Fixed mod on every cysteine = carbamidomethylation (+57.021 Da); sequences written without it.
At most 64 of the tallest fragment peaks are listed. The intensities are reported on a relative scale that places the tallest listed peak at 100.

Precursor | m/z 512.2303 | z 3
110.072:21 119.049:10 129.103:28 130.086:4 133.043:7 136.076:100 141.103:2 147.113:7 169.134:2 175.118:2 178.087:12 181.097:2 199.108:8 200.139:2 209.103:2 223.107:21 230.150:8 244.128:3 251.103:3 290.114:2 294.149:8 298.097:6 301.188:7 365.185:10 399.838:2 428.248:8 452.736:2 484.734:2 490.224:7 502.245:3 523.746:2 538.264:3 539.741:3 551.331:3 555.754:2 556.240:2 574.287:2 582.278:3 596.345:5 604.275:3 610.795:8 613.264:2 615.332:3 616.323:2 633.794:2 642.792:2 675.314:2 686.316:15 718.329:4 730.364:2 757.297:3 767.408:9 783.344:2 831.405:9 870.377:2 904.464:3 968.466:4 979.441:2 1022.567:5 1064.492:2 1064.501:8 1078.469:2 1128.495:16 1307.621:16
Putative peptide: YSGVCHTDLHAM(ox)K
Est. probability: 99%
Modified residues: oxidation on M12; Monoisotopic mass: 1533.6704 Da; Mass error: -0.9 ppm; Cleavages seen: 11 of 12; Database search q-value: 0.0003; Protein's organism: Sordaria macrospora; Precursor neutral mass: 1533.669 Da; Order not fixed by the main ion series: G3-V4
Ions assigned: 110.07 Imm-H, 129.10 y1-H2O, 130.09 y1-NH3, 133.04 Imm-C(cam), 136.08 Imm-Y, 147.11 y1, 209.10 int. HA, 223.11 a2, 230.15 y2-CH4SO, 244.13 int. SGV, 251.10 b2, 290.11 b3-H2O, 294.15 y2, 298.10 int. CH, 301.19 y3-CH4SO, 365.19 y3, 452.74 y8-CH4SO++, 484.73 y8++, 502.25 y4, 551.33 y5-CH4SO, 555.75 y9-H2O++, 556.24 y9-NH3++, 610.80 y11-CH4SO++, 615.33 y5, 633.79 y11-H2O++, 642.79 y11++, 686.32 y12++, 730.36 y6, 767.41 y7-CH4SO, 831.41 y7, 904.46 y8-CH4SO, 968.47 y8, 1064.49 y9-CH4SO, 1128.50 y9, 1307.62 y12-CH4SO

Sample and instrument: Sampled organism(s): Sordaria macrospora. The digest was prepared with trypsin. Analysis was carried out on Q Exactive HF. The software merged each recognised isotope cluster into one peak at charge 1.